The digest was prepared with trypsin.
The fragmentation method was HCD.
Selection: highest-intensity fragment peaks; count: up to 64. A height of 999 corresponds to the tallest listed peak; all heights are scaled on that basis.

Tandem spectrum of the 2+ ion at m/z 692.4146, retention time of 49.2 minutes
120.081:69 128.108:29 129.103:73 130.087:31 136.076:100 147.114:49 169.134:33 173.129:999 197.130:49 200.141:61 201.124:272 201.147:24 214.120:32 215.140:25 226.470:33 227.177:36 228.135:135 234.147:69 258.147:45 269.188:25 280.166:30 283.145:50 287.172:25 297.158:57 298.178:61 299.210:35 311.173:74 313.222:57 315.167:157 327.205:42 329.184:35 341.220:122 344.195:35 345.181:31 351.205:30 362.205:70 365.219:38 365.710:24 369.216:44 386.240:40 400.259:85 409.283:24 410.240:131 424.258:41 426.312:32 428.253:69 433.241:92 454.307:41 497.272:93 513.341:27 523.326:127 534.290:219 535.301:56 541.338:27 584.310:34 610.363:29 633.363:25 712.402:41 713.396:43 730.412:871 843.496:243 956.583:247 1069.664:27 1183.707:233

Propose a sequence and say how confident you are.
#1 TVGGILLPVTAQSK 0.99

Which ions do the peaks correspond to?
mz,ion
147.114,y1
234.147,y2
362.205,y3
433.241,y4
534.290,y5
633.363,y6
730.412,y7
365.710,y7^2
843.496,y8
956.583,y9
1069.664,y10
1183.707,y12
201.124,b2
258.147,b3
315.167,b4
428.253,b5
541.338,b6
129.103,y1-H2O
130.087,y1-NH3
344.195,y3-H2O
345.181,y3-NH3
712.402,y7-H2O
297.158,b4-H2O
410.240,b5-H2O
523.326,b6-H2O
173.129,a2
287.172,a4
400.259,a5
513.341,a6
169.134,internal-PV-CO
197.130,internal-PV
214.120,internal-VGG
227.177,internal-IL
228.135,internal-GGI
280.166,internal-PVT-H2O
298.178,internal-PVT
327.205,internal-VGGI
341.220,internal-GGIL
369.216,internal-PVTA
497.272,internal-PVTAQ
584.310,internal-PVTAQS